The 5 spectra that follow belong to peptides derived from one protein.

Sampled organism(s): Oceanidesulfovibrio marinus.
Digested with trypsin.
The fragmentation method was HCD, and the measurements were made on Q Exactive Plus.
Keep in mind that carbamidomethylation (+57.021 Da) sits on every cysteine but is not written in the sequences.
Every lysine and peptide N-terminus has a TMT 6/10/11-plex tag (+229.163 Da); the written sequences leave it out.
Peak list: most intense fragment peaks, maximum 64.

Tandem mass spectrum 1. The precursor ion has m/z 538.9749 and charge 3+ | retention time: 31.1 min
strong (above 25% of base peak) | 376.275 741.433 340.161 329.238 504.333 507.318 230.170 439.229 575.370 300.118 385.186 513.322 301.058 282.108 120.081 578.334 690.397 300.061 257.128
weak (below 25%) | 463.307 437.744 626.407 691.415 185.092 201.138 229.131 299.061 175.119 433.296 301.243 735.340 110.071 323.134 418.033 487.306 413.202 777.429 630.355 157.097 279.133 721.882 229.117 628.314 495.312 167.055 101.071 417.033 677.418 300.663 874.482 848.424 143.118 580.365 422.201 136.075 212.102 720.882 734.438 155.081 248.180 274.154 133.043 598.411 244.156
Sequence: VPSIDPSDAQK
ID confidence: 99%
Alternatives: -
Peak annotations: 376.275: y1, 741.433: b5, 329.238: b1, 504.333: y2, 230.170: intact tag, 575.370: y3, 300.118: internal-DPS, 513.322: b3, 282.108: internal-DPS-H2O, 690.397: y4, 437.744: y6²⁺, 626.407: b4, 301.243: a1, 487.306: y2-NH3, 413.202: internal-PSID, 777.429: y5, 495.312: b3-H2O, 101.071: imm(Q), 874.482: y6, 598.411: a4, 244.156: y2-NH3²⁺

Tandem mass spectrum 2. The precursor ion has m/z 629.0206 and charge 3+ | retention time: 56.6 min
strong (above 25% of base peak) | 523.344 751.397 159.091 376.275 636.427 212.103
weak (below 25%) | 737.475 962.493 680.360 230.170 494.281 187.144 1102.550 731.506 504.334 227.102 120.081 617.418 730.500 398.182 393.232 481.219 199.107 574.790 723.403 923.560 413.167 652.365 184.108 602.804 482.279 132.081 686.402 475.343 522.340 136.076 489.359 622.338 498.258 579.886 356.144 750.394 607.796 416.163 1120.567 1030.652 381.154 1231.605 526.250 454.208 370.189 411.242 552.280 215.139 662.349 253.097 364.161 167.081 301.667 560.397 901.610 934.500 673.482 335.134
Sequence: YTWAPNWTIFK
ID confidence: 99%
Alternatives: -
Peak annotations: 523.344: y2, 751.397: b4, 159.091: imm(W), 376.275: y1, 636.427: y3, 212.103: internal-PN, 737.475: y4, 962.493: b6, 680.360: b3, 230.170: intact tag, 494.281: b2, 187.144: internal-TI-CO, 120.081: imm(F), 398.182: internal-PNW, 393.232: b1, 723.403: a4, 923.560: y5, 652.365: a3, 184.108: internal-PN-CO, 136.076: imm(Y), 1231.605: b8-H2O, 215.139: internal-TI, 662.349: b3-H2O, 934.500: a6

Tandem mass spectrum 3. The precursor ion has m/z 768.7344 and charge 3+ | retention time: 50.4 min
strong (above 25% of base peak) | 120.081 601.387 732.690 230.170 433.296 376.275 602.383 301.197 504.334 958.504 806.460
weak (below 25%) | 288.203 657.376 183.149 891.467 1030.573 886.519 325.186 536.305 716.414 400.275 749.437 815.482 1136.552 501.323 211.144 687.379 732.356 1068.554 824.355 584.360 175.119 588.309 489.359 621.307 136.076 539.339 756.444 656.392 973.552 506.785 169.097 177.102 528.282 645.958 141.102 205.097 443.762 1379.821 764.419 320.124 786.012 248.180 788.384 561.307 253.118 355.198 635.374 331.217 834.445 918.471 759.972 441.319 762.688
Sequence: GIEGAVSDPINMGFVANDIR
ID confidence: 99%
Alternatives: -
Peak annotations: 120.081: imm(F), 230.170: intact tag, 958.504: b8, 288.203: y2, 657.376: b5, 891.467: y8, 325.186: internal-PIN, 400.275: b2, 1136.552: y10, 501.323: a3, 687.379: y6, 175.119: y1, 588.309: y5, 756.444: b6, 834.445: y7

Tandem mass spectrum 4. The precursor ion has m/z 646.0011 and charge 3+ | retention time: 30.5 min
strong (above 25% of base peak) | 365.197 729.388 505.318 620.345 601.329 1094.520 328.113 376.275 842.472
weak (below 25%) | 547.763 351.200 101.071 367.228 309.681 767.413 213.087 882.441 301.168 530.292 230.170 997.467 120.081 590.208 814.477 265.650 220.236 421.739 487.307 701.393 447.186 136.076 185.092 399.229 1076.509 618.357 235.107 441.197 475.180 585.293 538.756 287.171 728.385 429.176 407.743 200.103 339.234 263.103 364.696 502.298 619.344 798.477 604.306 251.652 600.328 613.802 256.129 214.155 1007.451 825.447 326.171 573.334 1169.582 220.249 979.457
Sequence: HYAQLPDDFDEK
ID confidence: 99%
Alternatives: -
Peak annotations: 365.197: b4²⁺, 729.388: b4, 505.318: y2, 620.345: y3, 601.329: b3, 1094.520: y7, 328.113: internal-PDD, 376.275: y1, 842.472: b5, 547.763: y7²⁺, 101.071: imm(Q), 367.228: b1, 767.413: y4, 213.087: internal-PD, 882.441: y5, 301.168: b3²⁺, 530.292: b2, 230.170: intact tag, 997.467: y6, 120.081: imm(F), 590.208: internal-PDDFD, 814.477: a5, 265.650: b2²⁺, 421.739: b5²⁺, 487.307: y2-H2O, 701.393: a4, 136.076: imm(Y), 185.092: internal-PD-CO, 1076.509: y7-H2O, 235.107: internal-YA, 441.197: internal-LPDD, 475.180: internal-PDDF, 585.293: b8²⁺, 538.756: y7-H2O²⁺, 200.103: internal-AQ, 339.234: a1, 263.103: internal-DF, 502.298: a2, 604.306: y8²⁺, 825.447: b5-NH3, 326.171: internal-LPD, 573.334: a3, 1169.582: b8, 979.457: y6-H2O

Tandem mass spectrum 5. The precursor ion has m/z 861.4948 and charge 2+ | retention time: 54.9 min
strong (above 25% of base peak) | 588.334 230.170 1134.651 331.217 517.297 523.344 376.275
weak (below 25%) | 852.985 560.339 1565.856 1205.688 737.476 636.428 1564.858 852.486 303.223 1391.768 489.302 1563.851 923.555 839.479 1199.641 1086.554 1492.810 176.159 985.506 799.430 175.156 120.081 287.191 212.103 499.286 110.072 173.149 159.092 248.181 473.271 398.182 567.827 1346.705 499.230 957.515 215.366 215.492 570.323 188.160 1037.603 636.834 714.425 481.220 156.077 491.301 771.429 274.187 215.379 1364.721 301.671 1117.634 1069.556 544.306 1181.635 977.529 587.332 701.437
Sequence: TWAPNWTIFK
ID confidence: 99%
Alternatives: -
Peak annotations: 588.334: b3, 230.170: intact tag, 1134.651: y7, 331.217: b1, 517.297: b2, 523.344: y2, 376.275: y1, 852.985: precursor-NH3²⁺, 560.339: a3, 1205.688: y8, 737.476: y4, 636.428: y3, 852.486: precursor-H2O²⁺, 303.223: a1, 1391.768: y9, 489.302: a2, 923.555: y5, 1199.641: b8, 1086.554: b7, 985.506: b6, 799.430: b5, 120.081: imm(F), 212.103: internal-PN, 499.286: b2-H2O, 159.092: imm(W), 398.182: internal-PNW, 567.827: y7²⁺, 1346.705: b9, 499.230: internal-PNWT, 957.515: a6, 570.323: b3-H2O, 1037.603: y6, 1181.635: b8-H2O

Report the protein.
Glycine betaine/L-proline ABC transporter substrate-binding protein ProX (proX, A0A6P1ZF96).

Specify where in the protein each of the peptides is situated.
HYAQLPDDFDEK (93-104), YTWAPNWTIFK (210-220), TWAPNWTIFK (211-220), VPSIDPSDAQK (232-242), GIEGAVSDPINMGFVANDIR (252-271).

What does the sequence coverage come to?
54 of the 343 residues, or 16%.